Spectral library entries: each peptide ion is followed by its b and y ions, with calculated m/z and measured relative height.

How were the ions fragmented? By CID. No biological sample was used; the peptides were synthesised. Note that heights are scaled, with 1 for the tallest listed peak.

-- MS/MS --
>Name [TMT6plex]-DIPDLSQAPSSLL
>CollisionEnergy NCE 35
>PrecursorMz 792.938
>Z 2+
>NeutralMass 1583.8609
m/z (Th), intensity, Ion
345.20, 0.09, b1
458.28, 0.15, b2
516.30, 0.58, y5
587.34, 0.27, y6
670.36, 0.27, b4
715.40, 0.09, y7
783.45, 0.38, b5
802.43, 0.11, y8
870.48, 0.09, b6
915.51, 0.04, y9
998.54, 0.33, b7
1069.57, 1.00, b8
1127.59, 0.15, y11
1240.68, 0.04, y12
1253.66, 0.02, b10
1340.69, 0.02, b11

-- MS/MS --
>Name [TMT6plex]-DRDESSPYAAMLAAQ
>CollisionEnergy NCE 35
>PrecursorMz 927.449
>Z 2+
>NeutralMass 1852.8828
m/z (Th), intensity, Ion
345.20, 0.03, b1
501.30, 0.01, b2
590.28, 0.03, b8++
616.33, 0.11, b3
625.80, 0.10, b9++
661.31, 0.40, b10++
726.83, 0.61, b11++
745.37, 0.03, b4
783.38, 0.73, b12++
818.90, 1.00, b13++
832.40, 0.02, b5
854.41, 0.76, b14++
919.43, 0.02, b6
1179.55, 0.04, b8
1238.57, 0.01, y12
1250.59, 0.06, b9
1321.62, 0.08, b10
1452.66, 0.06, b11
1509.70, 0.03, y14
1565.75, 0.04, b12
1636.78, 0.04, b13
1707.82, 0.03, b14

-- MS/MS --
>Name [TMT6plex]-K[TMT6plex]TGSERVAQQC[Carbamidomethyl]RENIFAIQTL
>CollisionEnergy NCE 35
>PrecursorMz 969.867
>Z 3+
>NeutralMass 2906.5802
m/z (Th), intensity, Ion
474.29, 0.04, y4
481.29, 0.12, b5++
545.33, 0.08, y5
559.34, 0.37, b6++
587.43, 0.42, b1
602.84, 0.08, y10++
608.87, 0.08, b7++
644.39, 0.25, b8++
682.85, 0.04, y11++
688.48, 0.17, b2
692.40, 0.25, y6
708.42, 0.29, b9++
745.50, 0.21, b3
746.88, 0.08, y12++
772.45, 0.37, b10++
805.48, 0.12, y7
810.91, 0.08, y13++
832.53, 0.37, b4
846.43, 0.12, y14++
852.47, 0.17, b11++
895.96, 0.21, y15++
919.52, 0.12, y8
930.52, 0.37, b12++
961.57, 0.17, b5
974.02, 0.17, y16++
995.04, 0.37, b13++
1038.54, 0.17, y17++
1048.57, 0.08, y9
1052.06, 0.29, b14++
1082.05, 0.08, y18++
1108.60, 0.21, b15++
1110.56, 0.29, y19++
1117.67, 0.08, b6
1161.09, 0.42, y20++
1182.14, 0.54, b16++
1204.67, 0.37, y10
1217.65, 1.00, b17++
1274.20, 0.46, b18++
1287.78, 0.12, b8
1338.23, 0.67, b19++
1364.70, 0.12, y11
1388.75, 0.04, b20++
1492.76, 0.08, y12
1691.85, 0.12, y14
1790.92, 0.08, y15

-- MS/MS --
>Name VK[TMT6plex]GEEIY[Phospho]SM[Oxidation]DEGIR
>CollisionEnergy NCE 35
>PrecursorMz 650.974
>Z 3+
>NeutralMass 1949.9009
m/z (Th), intensity, Ion
229.17, 0.04, b2++
257.68, 0.02, b3++
288.20, 0.09, y2
295.15, 0.01, y5++
322.20, 0.10, b4++
345.22, 0.33, y3
368.67, 0.03, y6++
386.72, 0.31, b5++
412.18, 0.11, y7++
443.27, 0.28, b6++
457.33, 0.22, b2
474.27, 0.34, y4
514.36, 0.11, b3
533.70, 0.12, y8++
564.78, 0.58, b7++
589.29, 0.55, y5
590.24, 1.00, y9++
608.30, 0.38, b8++
643.40, 0.43, b4
654.76, 0.02, y10++
681.81, 0.15, b9++
719.28, 0.08, y11++
736.33, 0.20, y6
739.33, 0.23, b10++
747.79, 0.18, y12++
772.44, 0.56, b5
803.85, 0.30, b11++
823.36, 0.78, y7
832.36, 0.18, b12++
885.52, 0.14, b6
888.90, 0.46, b13++
926.42, 0.10, y13++
1066.39, 0.64, y8
1128.55, 0.10, b7
1179.48, 0.07, y9
1308.52, 0.01, y10

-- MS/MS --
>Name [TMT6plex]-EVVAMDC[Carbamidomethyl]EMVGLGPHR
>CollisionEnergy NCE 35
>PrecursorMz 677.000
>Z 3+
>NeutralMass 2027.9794
m/z (Th), intensity, Ion
290.17, 0.04, y5++
318.68, 0.08, y6++
359.21, 0.04, b1
368.22, 0.04, y7++
409.23, 0.15, y3
433.74, 0.19, y8++
458.28, 0.31, b2
466.25, 0.62, y4
557.35, 0.35, b3
578.27, 0.27, y10++
579.34, 0.19, y5
628.39, 0.38, b4
636.36, 1.00, y6
701.31, 0.12, y12++
735.43, 0.50, y7
736.83, 0.15, y13++
759.43, 0.46, b5
786.36, 0.23, y14++
835.89, 0.08, y15++
866.47, 0.19, y8
874.45, 0.35, b6
927.94, 0.65, b15++
995.51, 0.08, y9
1034.48, 0.08, b7
1163.53, 0.27, b8
1294.57, 0.08, b9

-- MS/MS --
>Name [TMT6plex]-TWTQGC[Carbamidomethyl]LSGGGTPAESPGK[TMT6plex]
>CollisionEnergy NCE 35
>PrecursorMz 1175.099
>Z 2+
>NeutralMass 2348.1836
m/z (Th), intensity, Ion
376.28, 0.15, y1
433.30, 0.10, y2
517.30, 0.10, b2
530.35, 0.55, y3
617.38, 0.60, y4
618.34, 0.25, b3
746.42, 0.30, y5
803.42, 0.10, b5
914.51, 1.00, y7
916.95, 0.05, y17++
963.46, 0.25, b6
1009.99, 0.15, y18++
1015.56, 0.10, y8
1072.58, 0.15, y9
1076.54, 0.30, b7
1129.61, 0.30, y10
1163.57, 0.15, b8
1186.63, 0.25, y11
1220.59, 0.10, b9
1273.66, 0.30, y12
1277.61, 0.15, b10
1334.64, 0.15, b11
1386.74, 0.10, y13
1435.68, 0.65, b12
1546.77, 0.05, y14
1603.79, 0.30, y15
1731.85, 0.05, y16
1732.82, 0.40, b15
1819.85, 0.25, b16
1832.90, 0.05, y17